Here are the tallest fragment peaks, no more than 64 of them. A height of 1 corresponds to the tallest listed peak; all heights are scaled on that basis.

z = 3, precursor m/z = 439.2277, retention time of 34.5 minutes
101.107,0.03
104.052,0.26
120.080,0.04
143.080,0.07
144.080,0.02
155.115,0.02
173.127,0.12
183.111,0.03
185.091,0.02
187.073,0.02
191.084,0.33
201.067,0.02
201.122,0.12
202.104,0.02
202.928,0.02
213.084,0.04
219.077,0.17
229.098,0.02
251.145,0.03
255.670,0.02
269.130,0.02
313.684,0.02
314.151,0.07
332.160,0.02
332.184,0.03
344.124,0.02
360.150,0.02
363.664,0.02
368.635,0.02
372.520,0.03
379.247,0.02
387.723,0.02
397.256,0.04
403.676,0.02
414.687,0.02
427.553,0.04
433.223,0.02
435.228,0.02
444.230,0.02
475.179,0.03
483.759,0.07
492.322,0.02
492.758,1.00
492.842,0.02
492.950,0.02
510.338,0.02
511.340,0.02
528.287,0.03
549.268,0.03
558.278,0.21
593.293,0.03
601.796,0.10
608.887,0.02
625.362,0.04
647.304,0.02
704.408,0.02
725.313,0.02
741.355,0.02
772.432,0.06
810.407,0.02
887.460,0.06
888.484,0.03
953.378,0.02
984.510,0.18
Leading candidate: ISMPDFDLHLK
Confidence: 99%
Other candidates: none
Molecular formula: C60H94N14O17S
Mass error: -2.2 ppm
Intensity explained: 82%
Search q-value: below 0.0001
Protein: Neuroblast differentiation-associated protein AHNAK (AHNAK, Q09666)
Taxon: Homo sapiens
Precursor neutral mass: 1314.661 Da
Residues the ladder does not order: H9-K11
Explained peaks:
101.107  K immonium
104.052  M immonium
120.080  F immonium
173.127  a2+
183.111  b2-H2O+
185.091  int PD-CO
191.084  int SM-CO
201.067  int SM-H2O
201.122  b2+
213.084  int PD
219.077  int SM
229.098  int MP
255.670  y4++
314.151  b3-H2O+
332.160  b3+
344.124  int MPD
372.520  y9+++
397.256  y3+
433.223  prec-H2O+++
435.228  y7-H2O++
444.230  y7++
475.179  int PDFD
483.759  y8-H2O++
492.758  y8++
510.338  y4+
549.268  y9-H2O++
558.278  y9++
593.293  y10-NH3++
601.796  y10++
625.362  y5+
772.432  y6+
887.460  y7+
984.510  y8+

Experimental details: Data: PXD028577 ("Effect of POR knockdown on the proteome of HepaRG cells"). The sample was taken from Homo sapiens. Conditions of this sample: strain: HepaRG; material: differentiated HepaRG cells; genotype: vector control. The digest was prepared with trypsin. Recorded on 6550 iFunnel Q-TOF LC/MS.